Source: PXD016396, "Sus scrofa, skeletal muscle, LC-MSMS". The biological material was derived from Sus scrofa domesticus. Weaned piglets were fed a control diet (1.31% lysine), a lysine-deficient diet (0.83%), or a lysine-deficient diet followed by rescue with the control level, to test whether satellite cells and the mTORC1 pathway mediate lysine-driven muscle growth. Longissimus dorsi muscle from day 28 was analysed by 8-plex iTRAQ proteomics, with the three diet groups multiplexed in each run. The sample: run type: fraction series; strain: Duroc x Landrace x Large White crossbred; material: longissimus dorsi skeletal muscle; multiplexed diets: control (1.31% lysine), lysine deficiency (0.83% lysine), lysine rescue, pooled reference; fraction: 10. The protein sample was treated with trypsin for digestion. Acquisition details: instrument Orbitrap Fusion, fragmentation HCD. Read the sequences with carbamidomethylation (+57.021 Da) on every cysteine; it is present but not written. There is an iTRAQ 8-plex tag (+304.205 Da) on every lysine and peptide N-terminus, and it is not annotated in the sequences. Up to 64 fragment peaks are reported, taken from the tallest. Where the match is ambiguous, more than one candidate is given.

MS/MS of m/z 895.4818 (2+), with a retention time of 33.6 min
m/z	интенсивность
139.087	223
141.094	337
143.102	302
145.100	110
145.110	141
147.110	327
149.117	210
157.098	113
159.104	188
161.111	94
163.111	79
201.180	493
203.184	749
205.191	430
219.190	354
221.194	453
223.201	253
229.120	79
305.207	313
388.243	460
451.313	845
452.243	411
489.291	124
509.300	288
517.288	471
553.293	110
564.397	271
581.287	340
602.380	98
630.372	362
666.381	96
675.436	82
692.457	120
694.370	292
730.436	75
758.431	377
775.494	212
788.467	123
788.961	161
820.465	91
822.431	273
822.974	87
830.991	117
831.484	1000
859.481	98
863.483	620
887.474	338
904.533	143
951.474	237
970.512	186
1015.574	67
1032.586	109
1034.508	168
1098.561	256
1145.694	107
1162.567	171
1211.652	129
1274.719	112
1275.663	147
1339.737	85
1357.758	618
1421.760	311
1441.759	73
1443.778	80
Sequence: M[+15.9949]EIQEM[+15.9949]QLK, 0.50 / M[+15.9949]ELQEM[+15.9949]QLK, 0.50
Labelled peaks (top candidate):
| m/z | ion |
|---|---|
| 451.313 | y1 |
| 452.243 | b1 |
| 517.288 | b2-CH4SO |
| 553.293 | a2 |
| 564.397 | y2 |
| 581.287 | b2 |
| 630.372 | b3-CH4SO |
| 666.381 | a3 |
| 675.436 | y3-NH3 |
| 692.457 | y3 |
| 694.370 | b3 |
| 758.431 | b4-CH4SO |
| 775.494 | y4-CH4SO |
| 822.431 | b4 |
| 863.483 | precursor-CH4SO²⁺ |
| 887.474 | b5-CH4SO |
| 904.533 | y5-CH4SO |
| 951.474 | b5 |
| 1032.586 | y6-CH4SO |
| 1034.508 | b6-CH4SO |
| 1162.567 | b7-CH4SO |
| 1274.719 | y8-CH4SO |